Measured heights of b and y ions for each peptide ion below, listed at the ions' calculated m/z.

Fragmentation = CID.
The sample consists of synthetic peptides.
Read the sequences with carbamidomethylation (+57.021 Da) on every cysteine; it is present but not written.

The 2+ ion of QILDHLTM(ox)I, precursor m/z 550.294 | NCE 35
Masse 242.150, Int. 8 [b2] / Masse 279.137, Int. 51 [y2] / Masse 355.234, Int. 4 [b3] / Masse 380.185, Int. 23 [y3] / Masse 411.229, Int. 1 [b7^2] / Masse 429.723, Int. 11 [y7^2] / Masse 470.261, Int. 11 [b4] / Masse 484.747, Int. 100 [b8^2] / Masse 486.265, Int. 5 [y8^2] / Masse 493.269, Int. 10 [y4]
Masse 607.320, Int. 2 [b5] / Masse 630.328, Int. 7 [y5] / Masse 720.404, Int. 12 [b6] / Masse 745.355, Int. 14 [y6] / Masse 821.452, Int. 21 [b7] / Masse 858.439, Int. 33 [y7] / Masse 968.487, Int. 7 [b8]

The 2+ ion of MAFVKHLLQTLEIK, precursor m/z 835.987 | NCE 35
Masse 260.197, Int. 5 [y2] / Masse 350.153, Int. 24 [b3] / Masse 389.239, Int. 4 [y3] / Masse 422.761, Int. 1 [y7^2] / Masse 449.222, Int. 10 [b4] / Masse 470.775, Int. 1 [b8^2] / Masse 479.303, Int. 1 [y8^2] / Masse 502.324, Int. 4 [y4] / Masse 547.832, Int. 6 [y9^2] / Masse 577.317, Int. 4 [b5]
Masse 585.329, Int. 4 [b10^2] / Masse 603.371, Int. 10 [y5] / Masse 611.880, Int. 6 [y10^2] / Masse 641.871, Int. 4 [b11^2] / Masse 661.414, Int. 10 [y11^2] / Masse 706.392, Int. 24 [b12^2] / Masse 714.376, Int. 8 [b6] / Masse 731.430, Int. 17 [y6] / Masse 734.948, Int. 12 [y12^2] / Masse 762.934, Int. 24 [b13^2]
Masse 770.466, Int. 8 [y13^2] / Masse 827.460, Int. 100 [b7] / Masse 844.514, Int. 10 [y7] / Masse 940.544, Int. 13 [b8] / Masse 957.598, Int. 23 [y8] / Masse 1068.602, Int. 8 [b9] / Masse 1094.657, Int. 72 [y9] / Masse 1169.650, Int. 4 [b10] / Masse 1222.752, Int. 15 [y10] / Masse 1282.734, Int. 6 [b11]
Masse 1321.820, Int. 3 [y11] / Masse 1411.777, Int. 13 [b12] / Masse 1524.861, Int. 4 [b13]

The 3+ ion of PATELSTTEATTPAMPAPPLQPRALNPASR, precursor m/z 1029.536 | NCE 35
Masse 399.187, Int. 2 [b4] / Masse 430.241, Int. 1 [y4] / Masse 491.283, Int. 4 [y9^2] / Masse 512.271, Int. 5 [b5] / Masse 544.284, Int. 2 [y5] / Masse 555.312, Int. 2 [y10^2] / Masse 599.304, Int. 4 [b6] / Masse 700.351, Int. 3 [b7] / Masse 708.907, Int. 36 [y13^2] / Masse 728.405, Int. 1 [y7]
Masse 792.952, Int. 66 [y15^2] / Masse 801.399, Int. 4 [b8] / Masse 858.472, Int. 9 [y16^2] / Masse 884.506, Int. 4 [y8] / Masse 893.991, Int. 6 [y17^2] / Masse 930.441, Int. 10 [b9] / Masse 942.517, Int. 100 [y18^2] / Masse 981.559, Int. 2 [y9] / Masse 993.041, Int. 32 [y19^2] / Masse 1001.479, Int. 13 [b10]
Masse 1043.565, Int. 23 [y20^2] / Masse 1079.083, Int. 34 [y21^2] / Masse 1102.526, Int. 4 [b11] / Masse 1143.605, Int. 26 [y22^2] / Masse 1180.102, Int. 3 [b23^2] / Masse 1194.129, Int. 8 [y23^2] / Masse 1203.574, Int. 12 [b12] / Masse 1215.620, Int. 4 [b24^2] / Masse 1222.702, Int. 2 [y11] / Masse 1244.652, Int. 19 [y24^2]
Masse 1272.162, Int. 5 [b25^2] / Masse 1288.168, Int. 37 [y25^2] / Masse 1300.627, Int. 2 [b13] / Masse 1319.754, Int. 2 [y12] / Masse 1329.184, Int. 4 [b26^2] / Masse 1344.711, Int. 14 [y26^2] / Masse 1371.664, Int. 2 [b14] / Masse 1409.232, Int. 2 [y27^2] / Masse 1413.229, Int. 2 [b28^2] / Masse 1416.807, Int. 2 [y13]
Masse 1456.745, Int. 2 [b29^2] / Masse 1502.704, Int. 5 [b15] / Masse 1670.794, Int. 3 [b17]

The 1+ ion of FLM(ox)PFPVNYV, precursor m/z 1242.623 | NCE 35
Masse 395.193, Int. 1 [y3] / Masse 408.195, Int. 2 [b3] / Masse 505.248, Int. 2 [b4] / Masse 591.314, Int. 58 [y5] / Masse 652.316, Int. 15 [b5] / Masse 738.382, Int. 4 [y6] / Masse 749.369, Int. 2 [b6] / Masse 835.435, Int. 100 [y7] / Masse 848.438, Int. 31 [b7] / Masse 962.480, Int. 16 [b8]
Masse 982.470, Int. 26 [y8] / Masse 1125.544, Int. 39 [b9]

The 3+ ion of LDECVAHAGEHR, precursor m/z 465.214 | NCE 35
Masse 175.119, Int. 1 [y1] / Masse 229.118, Int. 12 [b2] / Masse 312.178, Int. 5 [y2] / Masse 353.673, Int. 4 [y6^2] / Masse 358.161, Int. 2 [b3] / Masse 389.191, Int. 11 [y7^2] / Masse 413.182, Int. 2 [b7^2] / Masse 438.725, Int. 6 [y8^2] / Masse 448.700, Int. 1 [b8^2] / Masse 498.242, Int. 3 [y4]
Masse 518.741, Int. 14 [y9^2] / Masse 541.732, Int. 2 [b10^2] / Masse 569.279, Int. 3 [y5] / Masse 583.262, Int. 100 [y10^2] / Masse 610.262, Int. 2 [b11^2] / Masse 640.775, Int. 45 [y11^2]

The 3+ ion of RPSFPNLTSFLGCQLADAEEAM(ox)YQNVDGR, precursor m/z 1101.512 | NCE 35
Masse 341.193, Int. 2 [b3] / Masse 347.167, Int. 16 [y3] / Masse 350.182, Int. 2 [b6^2] / Masse 426.204, Int. 2 [y7^2] / Masse 446.236, Int. 10 [y4] / Masse 457.248, Int. 4 [b8^2] / Masse 488.262, Int. 7 [b4] / Masse 499.722, Int. 2 [y8^2] / Masse 500.764, Int. 4 [b9^2] / Masse 535.240, Int. 2 [y9^2]
Masse 560.279, Int. 41 [y5] / Masse 574.298, Int. 3 [b10^2] / Masse 585.314, Int. 3 [b5] / Masse 630.840, Int. 6 [b11^2] / Masse 659.351, Int. 3 [b12^2] / Masse 664.283, Int. 4 [y11^2] / Masse 688.337, Int. 23 [y6] / Masse 699.357, Int. 9 [b6] / Masse 739.366, Int. 6 [b13^2] / Masse 757.315, Int. 8 [y13^2]
Masse 792.833, Int. 5 [y14^2] / Masse 803.396, Int. 13 [b14^2] / Masse 812.441, Int. 16 [b7] / Masse 851.401, Int. 78 [y7] / Masse 859.938, Int. 20 [b15^2] / Masse 895.456, Int. 49 [b16^2] / Masse 913.489, Int. 22 [b8] / Masse 952.970, Int. 50 [b17^2] / Masse 988.488, Int. 57 [b18^2] / Masse 993.420, Int. 6 [y17^2]
Masse 998.436, Int. 51 [y8] / Masse 1000.521, Int. 26 [b9] / Masse 1021.931, Int. 23 [y18^2] / Masse 1053.010, Int. 84 [b19^2] / Masse 1069.473, Int. 100 [y9] / Masse 1078.473, Int. 19 [y19^2] / Masse 1117.531, Int. 15 [b20^2] / Masse 1147.589, Int. 18 [b10] / Masse 1152.007, Int. 4 [y20^2] / Masse 1153.050, Int. 25 [b21^2]
Masse 1195.523, Int. 9 [y21^2] / Masse 1198.516, Int. 56 [y10] / Masse 1226.567, Int. 53 [b22^2] / Masse 1246.047, Int. 7 [y22^2] / Masse 1260.674, Int. 33 [b11] / Masse 1302.589, Int. 8 [y23^2] / Masse 1308.099, Int. 19 [b23^2] / Masse 1317.695, Int. 19 [b12] / Masse 1327.558, Int. 33 [y11] / Masse 1359.610, Int. 7 [y24^2]
Masse 1372.128, Int. 67 [b24^2] / Masse 1398.595, Int. 30 [y12] / Masse 1408.137, Int. 6 [y25^2] / Masse 1429.150, Int. 22 [b25^2] / Masse 1477.726, Int. 8 [b13] / Masse 1478.684, Int. 96 [b26^2] / Masse 1481.671, Int. 7 [y26^2] / Masse 1513.622, Int. 39 [y13] / Masse 1525.187, Int. 6 [y27^2] / Masse 1536.197, Int. 34 [b27^2]
Masse 1564.708, Int. 6 [b28^2] / Masse 1584.659, Int. 19 [y14] / Masse 1605.784, Int. 5 [b14] / Masse 1697.744, Int. 9 [y15] / Masse 1718.868, Int. 6 [b15] / Masse 1789.905, Int. 3 [b16] / Masse 1825.802, Int. 2 [y16] / Masse 1904.932, Int. 1 [b17] / Masse 1975.969, Int. 3 [b18]

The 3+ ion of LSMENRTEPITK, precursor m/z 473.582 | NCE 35
Masse 201.123, Int. 10 [b2] / Masse 458.297, Int. 6 [y4] / Masse 479.769, Int. 6 [y8^2] / Masse 481.224, Int. 1 [b8^2] / Masse 544.291, Int. 10 [y9^2] / Masse 587.340, Int. 1 [y5] / Masse 609.811, Int. 86 [y10^2] / Masse 653.327, Int. 100 [y11^2] / Masse 688.388, Int. 1 [y6]